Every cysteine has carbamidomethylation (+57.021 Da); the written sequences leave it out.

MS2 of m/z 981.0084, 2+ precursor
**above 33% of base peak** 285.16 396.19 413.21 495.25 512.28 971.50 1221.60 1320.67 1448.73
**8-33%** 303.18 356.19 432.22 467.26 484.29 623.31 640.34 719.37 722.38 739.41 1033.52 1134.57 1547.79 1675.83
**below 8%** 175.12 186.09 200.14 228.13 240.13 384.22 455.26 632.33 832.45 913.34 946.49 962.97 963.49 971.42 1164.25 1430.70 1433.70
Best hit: QGVQVQVSTSNISSLEGAR as its M+1 isotope (fairly confident, 90%)
Monoisotopic mass: 1959.0021 Da
Matched intensity: 91%
Organism: Homo sapiens
Neutral mass: 1960.002 Da (M+1 peak)
Assignments: y1 at 175.12, b2 at 186.09, internal VQ-28 at 200.14, internal VQ at 228.13, b3 at 285.16, y3 at 303.18, internal QVQ at 356.19, internal GVQV at 384.22, b4-17 at 396.19, b4 at 413.21, y4 at 432.22, internal VQVQ at 455.26, a5 at 484.29, b5-17 at 495.25, b5 at 512.28, b6-17 at 623.31, y6 at 632.33, b6 at 640.34, y7 at 719.37, b7-17 at 722.38, b7 at 739.41, y8 at 832.45, y9 at 946.49, parent-18^2 at 971.50, y10 at 1033.52, y11 at 1134.57, y12 at 1221.60, y13 at 1320.67, y14 at 1448.73, y15 at 1547.79

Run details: The sample was obtained from Homo sapiens. Proteolysis was carried out with trypsin. Method used for fragmentation: HCD.